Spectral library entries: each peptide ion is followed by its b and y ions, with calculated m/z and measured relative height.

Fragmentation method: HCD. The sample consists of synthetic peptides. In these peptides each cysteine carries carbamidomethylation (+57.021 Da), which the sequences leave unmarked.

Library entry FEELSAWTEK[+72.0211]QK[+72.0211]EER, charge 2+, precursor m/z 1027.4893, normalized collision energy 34
175.119 90 y1
277.118 100 b2
304.162 21 y2
406.161 44 b3
433.204 23 y3
961.495 28 y6
1090.537 30 y7
1191.585 62 y8
1377.664 34 y9
1448.702 21 y10
1535.734 24 y11

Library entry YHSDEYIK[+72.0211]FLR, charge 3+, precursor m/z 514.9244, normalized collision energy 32
175.119 28 y1
218.139 4 y3²⁺
288.203 15 y2
301.130 21 b2
316.619 1 b5²⁺
318.197 14 y4²⁺
374.739 3 y5²⁺
388.162 5 b3
398.151 1 b6²⁺
435.271 54 y3
456.271 1 y6²⁺
503.188 7 b4
554.751 1 b8²⁺
632.231 34 b5
635.388 100 y4
748.472 14 y5
795.294 38 b6
908.378 7 b7
911.535 1 y6
1108.495 2 b8
1255.563 1 b9

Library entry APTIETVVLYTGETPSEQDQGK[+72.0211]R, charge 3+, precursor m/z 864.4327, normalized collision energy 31
169.097 8 b2
175.119 34 y1
270.145 10 b3
375.235 3 y2
383.229 7 b4
432.257 11 y3
510.241 6 y8²⁺
512.271 9 b5
558.768 49 y9²⁺
560.315 19 y4
609.291 16 y10²⁺
613.319 12 b6
675.342 25 y5
712.388 10 b7
752.847 2 y13²⁺
803.401 14 y6
811.456 24 b8
834.379 2 y14²⁺
924.540 10 b9
932.443 15 y7
940.455 3 y16²⁺
1019.475 19 y8
1040.513 2 y18²⁺
1087.603 10 b10
1105.035 1 y19²⁺
1116.528 100 y9
1161.577 1 y20²⁺
1188.651 1 b11
1209.090 1 b22²⁺
1212.100 1 y21²⁺
1217.576 12 y10
1374.715 4 b13
1403.640 5 y12
1978.972 1 y17